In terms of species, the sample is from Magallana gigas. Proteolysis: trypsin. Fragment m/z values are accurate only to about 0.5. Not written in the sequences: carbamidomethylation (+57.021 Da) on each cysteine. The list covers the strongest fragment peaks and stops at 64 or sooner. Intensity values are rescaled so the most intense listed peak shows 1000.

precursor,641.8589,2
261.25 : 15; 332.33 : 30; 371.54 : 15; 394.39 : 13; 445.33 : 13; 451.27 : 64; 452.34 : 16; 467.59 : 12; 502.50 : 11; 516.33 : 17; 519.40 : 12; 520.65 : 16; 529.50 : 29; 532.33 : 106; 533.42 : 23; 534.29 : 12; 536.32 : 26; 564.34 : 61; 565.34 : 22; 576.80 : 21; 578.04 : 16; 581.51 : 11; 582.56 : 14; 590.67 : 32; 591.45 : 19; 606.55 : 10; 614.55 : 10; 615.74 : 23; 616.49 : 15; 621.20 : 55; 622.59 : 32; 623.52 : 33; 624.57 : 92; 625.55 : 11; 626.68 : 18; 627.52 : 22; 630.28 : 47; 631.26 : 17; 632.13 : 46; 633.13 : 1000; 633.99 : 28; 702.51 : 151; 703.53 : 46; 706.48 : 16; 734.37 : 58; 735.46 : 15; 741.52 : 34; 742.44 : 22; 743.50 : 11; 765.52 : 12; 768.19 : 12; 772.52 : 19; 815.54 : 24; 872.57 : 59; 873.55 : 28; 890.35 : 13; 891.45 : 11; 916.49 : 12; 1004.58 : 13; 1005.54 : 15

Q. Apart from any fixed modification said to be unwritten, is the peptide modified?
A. Negative.

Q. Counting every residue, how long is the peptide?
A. Length: 14 residues.

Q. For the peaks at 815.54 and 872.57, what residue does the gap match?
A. They sit 57.03 apart, and that matches glycine (G) (residue mass 57.02).

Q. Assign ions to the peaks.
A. 332.33 (y4); 532.33 (y6); 702.51 (y8); 815.54 (y9); 872.57 (y10); 529.50 (y12^2); 627.52 (y7-H2O); 451.27 (b5-NH3); 564.34 (b6-NH3); 734.37 (b8-NH3); 633.13 (p-H2O^2); 452.34 (b5-NH3 iso1); 533.42 (y6 iso1); 565.34 (b6-NH3 iso1); 703.53 (y8 iso1); 735.46 (b8-NH3 iso1); 873.55 (y10 iso1)

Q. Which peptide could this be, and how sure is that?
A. QPGQGLGISIAGGK
How sure: confident
Other possibilities: none

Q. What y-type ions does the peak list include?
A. y4, y6, y8, y9, y10 and y12.

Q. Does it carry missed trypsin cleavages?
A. There are none.

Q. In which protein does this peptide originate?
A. Protein lap4 (CGI_10025025, K1QIL3), residues 772 to 785.